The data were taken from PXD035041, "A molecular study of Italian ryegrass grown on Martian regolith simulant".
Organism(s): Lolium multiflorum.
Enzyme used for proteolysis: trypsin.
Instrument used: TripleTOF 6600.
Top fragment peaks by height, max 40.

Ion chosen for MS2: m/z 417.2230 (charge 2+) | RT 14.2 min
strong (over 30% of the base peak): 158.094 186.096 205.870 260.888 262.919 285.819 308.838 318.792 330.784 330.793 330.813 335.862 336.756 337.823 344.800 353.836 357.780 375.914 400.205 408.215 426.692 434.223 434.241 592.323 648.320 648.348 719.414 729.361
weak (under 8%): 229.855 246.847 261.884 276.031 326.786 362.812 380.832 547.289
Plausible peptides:
  NATLTGEK: 99%
Modified residues: none | Elemental formula: C34H60N10O14 | Mass error: +2.9 ppm | Intensity explained: 25% | Bonds covered: 4 of 7 | Order taken from the database: T5-K8
Interpreted peaks: a2 (158.094), b4 (400.205), parent-18^2+ (408.215), y4 (434.223), y5 (547.289), y6 (648.348), y7 (719.414)